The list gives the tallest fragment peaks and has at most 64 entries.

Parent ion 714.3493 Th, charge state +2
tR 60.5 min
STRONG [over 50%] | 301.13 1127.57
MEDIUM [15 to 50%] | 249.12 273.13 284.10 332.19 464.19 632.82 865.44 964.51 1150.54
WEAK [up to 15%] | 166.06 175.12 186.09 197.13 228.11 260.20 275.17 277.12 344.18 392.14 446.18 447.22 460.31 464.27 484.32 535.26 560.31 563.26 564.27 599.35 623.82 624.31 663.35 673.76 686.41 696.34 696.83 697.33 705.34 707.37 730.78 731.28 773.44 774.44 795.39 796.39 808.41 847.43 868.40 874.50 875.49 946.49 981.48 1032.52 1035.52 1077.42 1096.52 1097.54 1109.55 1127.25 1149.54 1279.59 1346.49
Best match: YHYVGTFLDGQK [99%]
Precursor error: -2.8 ppm; Explained intensity: 67%; Backbone bonds with an ion: 10 of 11; Source protein: peptidylprolyl isomerase (Fkbp9, G3HMQ0); Protein positions: 59-70; Taxon: Cricetulus griseus; Observed mass: 1426.684 Da; Stretches of unproven order: Q11-K12
Fragment assignments:
int TF	249.12
a2+	273.13
y2+	275.17
b2+	301.13
y3+	332.19
b3-H2O+	446.18
y4+	447.22
b3+	464.19
a4+	535.26
y5+	560.31
b4+	563.26
y11-H2O++	623.82
y11-NH3++	624.31
y11++	632.82
parent-H2O++	705.34
y6+	707.37
y7+	808.41
y8-H2O+	847.43
y8+	865.44
b7+	868.40
y9-H2O+	946.49
y9+	964.51
b8+	981.48
b9+	1096.52
y10-H2O+	1109.55
y10+	1127.57
Likely also present: FEDC(cam)TSPETVIK (2+), giving y2+ 260.20, b2+ 277.12, b3+ 392.14, y4+ 460.31, y6+ 686.41, y7+ 773.44, y10+ 1149.54

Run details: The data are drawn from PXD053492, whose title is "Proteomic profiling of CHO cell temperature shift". Source species: Cricetulus griseus. Experimental condition: strain: CHO-K1 (monoclonal antibody producing); material: cells; medium: SFM-II; treatment: temperature shift to 31 °C. Proteolysis was carried out with trypsin. Spectra were recorded on Orbitrap Eclipse using HCD fragmentation.